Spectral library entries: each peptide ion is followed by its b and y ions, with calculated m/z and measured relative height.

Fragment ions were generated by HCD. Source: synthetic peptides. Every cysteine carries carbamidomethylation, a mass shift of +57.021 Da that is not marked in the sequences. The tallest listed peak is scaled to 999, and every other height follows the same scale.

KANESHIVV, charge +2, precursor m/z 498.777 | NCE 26
118.086 50 y1
217.155 300 y2
334.162 380 b6 2+
390.704 999 b7 2+
440.238 889 b8 2+
443.225 20 b4
554.330 20 y5
667.316 589 b6
780.400 430 b7
797.415 30 y7
868.452 60 y8
879.468 40 b8

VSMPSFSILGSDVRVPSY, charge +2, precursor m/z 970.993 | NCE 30
182.081 20 y1
187.108 80 b2
269.113 40 y2
318.148 10 b3
366.166 450 y3
415.201 20 b4
465.234 70 y4
621.336 180 y5
649.301 30 b6
720.404 420 y6
736.333 30 b7
738.879 10 b14 2+
788.414 20 b15 2+
812.422 829 y15 2+
835.431 120 y7
849.417 40 b8
877.943 220 y16 2+
922.463 190 y8
962.502 70 b9
979.484 999 y9
1092.568 809 y10
1205.652 210 y11
1292.684 400 y12
1439.753 100 y13
1476.752 60 b14
1526.785 90 y14
1575.820 150 b15
1623.838 280 y15

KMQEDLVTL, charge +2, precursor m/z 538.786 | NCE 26
132.102 230 y1
233.150 929 y2
332.218 20 y3
373.181 20 b6 2+
388.201 20 b3
422.715 20 b7 2+
473.239 190 b8 2+
517.244 20 b4
632.271 120 b5
745.355 400 b6
817.430 30 y7
844.423 999 b7
945.471 260 b8

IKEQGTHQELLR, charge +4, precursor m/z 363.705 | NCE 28
175.119 200 y1
201.147 10 y3 2+
242.186 30 b2
288.203 340 y2
329.698 30 y5 2+
371.229 10 b3
397.711 20 b7 2+
398.227 190 y6 2+
401.287 230 y3
426.566 10 b11 3+
446.909 999 y11 3+
448.751 60 y7 2+
461.741 20 b8 2+
477.262 180 y8 2+
526.262 80 b9 2+
530.330 280 y4
541.291 60 y9 2+
605.812 180 y10 2+
658.388 280 y5
795.447 40 y6
953.516 20 y8

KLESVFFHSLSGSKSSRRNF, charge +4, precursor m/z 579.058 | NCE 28
166.086 414 y1
242.186 73 b2
488.255 353 y13 3+
494.766 195 b8 2+
519.776 73 y9 2+
537.278 49 y14 3+
538.282 256 b9 2+
557.329 37 b5
563.292 292 y10 2+
586.301 146 y15 3+
594.824 24 b10 2+
619.324 73 y16 3+
619.834 341 y11 2+
648.334 280 y17 3+
663.350 999 y12 2+
691.348 609 y18 3+
704.398 85 b6
716.715 49 b19 3+
729.043 658 y19 3+
731.879 341 y13 2+
766.395 97 y6
805.413 195 y14 2+
851.466 146 b7
878.948 183 y15 2+
971.998 85 y17 2+

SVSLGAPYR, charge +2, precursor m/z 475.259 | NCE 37
175.119 130 y1
187.108 290 b2
274.140 100 b3
338.182 10 y2
435.235 180 y3
506.272 90 y4
563.294 839 y5
676.378 190 y6
763.410 999 y7